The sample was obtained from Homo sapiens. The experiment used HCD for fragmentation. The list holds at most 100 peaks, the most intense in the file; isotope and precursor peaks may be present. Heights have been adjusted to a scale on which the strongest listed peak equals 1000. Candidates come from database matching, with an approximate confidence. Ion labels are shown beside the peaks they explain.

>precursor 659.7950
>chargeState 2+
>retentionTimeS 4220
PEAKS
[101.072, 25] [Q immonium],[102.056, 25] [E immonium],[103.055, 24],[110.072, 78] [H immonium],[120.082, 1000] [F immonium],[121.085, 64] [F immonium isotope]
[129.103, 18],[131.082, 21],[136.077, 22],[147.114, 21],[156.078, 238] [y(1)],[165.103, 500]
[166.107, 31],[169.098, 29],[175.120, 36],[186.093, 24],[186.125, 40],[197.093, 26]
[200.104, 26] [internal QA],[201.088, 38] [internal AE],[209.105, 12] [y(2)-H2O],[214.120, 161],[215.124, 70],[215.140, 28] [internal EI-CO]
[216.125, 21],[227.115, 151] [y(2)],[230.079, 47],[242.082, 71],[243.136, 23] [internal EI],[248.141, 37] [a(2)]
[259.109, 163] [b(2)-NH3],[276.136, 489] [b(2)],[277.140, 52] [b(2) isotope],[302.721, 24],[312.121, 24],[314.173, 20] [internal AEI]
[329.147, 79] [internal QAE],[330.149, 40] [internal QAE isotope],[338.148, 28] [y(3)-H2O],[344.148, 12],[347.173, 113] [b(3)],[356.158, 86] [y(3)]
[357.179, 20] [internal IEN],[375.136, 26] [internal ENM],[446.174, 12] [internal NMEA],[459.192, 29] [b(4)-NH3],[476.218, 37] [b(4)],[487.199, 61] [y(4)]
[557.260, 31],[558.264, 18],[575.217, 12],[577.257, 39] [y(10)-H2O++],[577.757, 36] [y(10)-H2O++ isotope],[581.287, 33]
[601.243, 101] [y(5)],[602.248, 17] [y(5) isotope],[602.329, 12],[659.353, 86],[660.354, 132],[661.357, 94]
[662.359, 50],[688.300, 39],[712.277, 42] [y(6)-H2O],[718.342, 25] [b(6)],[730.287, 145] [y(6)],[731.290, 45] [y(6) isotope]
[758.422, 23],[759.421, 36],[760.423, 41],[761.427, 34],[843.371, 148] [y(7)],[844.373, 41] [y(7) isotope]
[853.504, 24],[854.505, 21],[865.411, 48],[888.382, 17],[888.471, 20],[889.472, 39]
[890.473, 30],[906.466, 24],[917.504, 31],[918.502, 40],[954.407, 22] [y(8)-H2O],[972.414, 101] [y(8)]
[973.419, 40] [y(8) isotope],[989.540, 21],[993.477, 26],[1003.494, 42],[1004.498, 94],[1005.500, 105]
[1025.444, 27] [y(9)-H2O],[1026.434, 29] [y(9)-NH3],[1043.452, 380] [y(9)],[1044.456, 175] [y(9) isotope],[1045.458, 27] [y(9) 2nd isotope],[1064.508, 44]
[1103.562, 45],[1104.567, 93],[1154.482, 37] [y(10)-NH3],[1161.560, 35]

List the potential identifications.
- FQAEIENMEAH: secure

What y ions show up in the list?
y1, y2, y3, y4, y5, y6, y7, y8 and y9.

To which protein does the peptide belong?
Transcobalamin-1 (TCN1, P20061), residues 126 to 136.

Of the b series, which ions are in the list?
b2, b3, b4 and b6.